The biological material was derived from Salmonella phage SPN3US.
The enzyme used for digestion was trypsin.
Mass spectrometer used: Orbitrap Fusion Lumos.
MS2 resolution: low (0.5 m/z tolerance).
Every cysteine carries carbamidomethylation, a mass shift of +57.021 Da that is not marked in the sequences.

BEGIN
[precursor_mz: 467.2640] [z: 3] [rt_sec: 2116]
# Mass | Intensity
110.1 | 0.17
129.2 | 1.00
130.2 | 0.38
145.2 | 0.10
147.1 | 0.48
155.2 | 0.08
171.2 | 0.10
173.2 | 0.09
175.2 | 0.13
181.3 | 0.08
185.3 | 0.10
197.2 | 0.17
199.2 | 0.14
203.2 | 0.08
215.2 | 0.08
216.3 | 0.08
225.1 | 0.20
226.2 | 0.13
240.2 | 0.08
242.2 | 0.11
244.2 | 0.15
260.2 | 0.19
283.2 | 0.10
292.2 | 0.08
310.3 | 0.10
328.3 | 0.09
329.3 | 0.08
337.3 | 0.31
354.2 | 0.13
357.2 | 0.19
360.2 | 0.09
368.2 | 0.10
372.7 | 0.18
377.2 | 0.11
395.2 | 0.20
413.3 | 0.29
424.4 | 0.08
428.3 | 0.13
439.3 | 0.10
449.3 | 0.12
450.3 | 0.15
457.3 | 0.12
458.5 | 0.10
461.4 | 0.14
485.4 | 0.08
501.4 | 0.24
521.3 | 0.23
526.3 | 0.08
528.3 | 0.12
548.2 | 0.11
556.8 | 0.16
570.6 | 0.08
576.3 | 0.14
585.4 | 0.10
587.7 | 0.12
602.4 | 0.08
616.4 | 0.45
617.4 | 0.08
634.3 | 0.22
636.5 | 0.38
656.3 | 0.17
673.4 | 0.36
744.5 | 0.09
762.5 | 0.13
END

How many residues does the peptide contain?
Residue count: 13.

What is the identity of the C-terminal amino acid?
Lysine, K.

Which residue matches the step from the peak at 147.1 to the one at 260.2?
A residue mass of 113.1, that of leucine or isoleucine (L/I), matches the observed gap of 113.1.

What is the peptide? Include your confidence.
KPTEEAKDGALIK (99%)

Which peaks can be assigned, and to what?
129.2 y1-H2O | 147.1 y1 | 616.4 y6 | 636.5 y12²⁺ | 501.4 y5 | 260.2 y2 | 656.3 b6 | 450.3 b8²⁺ | 428.3 a4 | 242.2 y2-H2O | 585.4 b5 | 439.3 b4-NH3 | 744.5 y7 | 617.4 y6 isotope

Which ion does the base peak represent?
It is y1-H2O at m/z 129.2: the last residue (K), charge 1+ after loss of water.

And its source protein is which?
Putative major capsid protein (SPN3US_0075, G5DEG8), residues 304 to 316.

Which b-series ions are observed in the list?
b5, b6 and b8.

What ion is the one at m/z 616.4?
Identity of m/z 616.4: y6 - the last 6 residues (DGALIK), charge 1+.